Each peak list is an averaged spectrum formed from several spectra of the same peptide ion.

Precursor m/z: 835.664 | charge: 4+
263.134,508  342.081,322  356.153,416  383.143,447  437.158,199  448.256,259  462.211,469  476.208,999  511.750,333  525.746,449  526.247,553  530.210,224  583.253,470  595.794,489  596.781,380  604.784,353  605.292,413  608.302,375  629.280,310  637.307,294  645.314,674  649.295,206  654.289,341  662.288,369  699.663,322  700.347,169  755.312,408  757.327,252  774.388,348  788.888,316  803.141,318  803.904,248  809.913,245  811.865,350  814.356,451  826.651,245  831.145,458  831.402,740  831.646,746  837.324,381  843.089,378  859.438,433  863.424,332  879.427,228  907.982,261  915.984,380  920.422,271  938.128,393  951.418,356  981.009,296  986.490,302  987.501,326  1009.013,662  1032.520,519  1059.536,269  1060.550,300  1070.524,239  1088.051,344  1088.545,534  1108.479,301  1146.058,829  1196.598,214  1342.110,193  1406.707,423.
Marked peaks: 1032.520 y9, 774.388 y13^2, 809.913 y14^2 +A, 859.438 y15^2 +V, 915.984 y16^2 +I, 1009.013 y18^2 +GE, 1059.536 y19^2 +T, 1088.051 y20^2 +G, 986.490 y27^3, 383.143 b4, 530.210 b5 +F, 629.280 b6 +V, 757.327 b7 +Q, 814.356 b8 +G, 951.418 b9 +H, 476.208 b9^2, 525.746 b10^2 +V, 583.253 b11^2 +D, 662.288 b13^2 +GT, 755.312 b15^2 +GE, 811.865 b16^2 +I, 831.145 p-18^4, 831.402 p-17^4, 526.247 b10^2 13C, 831.646 p-17^4 13C, 1088.545 y20^2 13C
Sequences that fit:
* MGGHFVQGHVDGTGEIVAFRPDGDSLWVTVR (very high, 99%)
Modifications: none; Cleavages seen: 15 of 30

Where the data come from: Sampled organism(s): Zea mays. Fragmentation used: CID.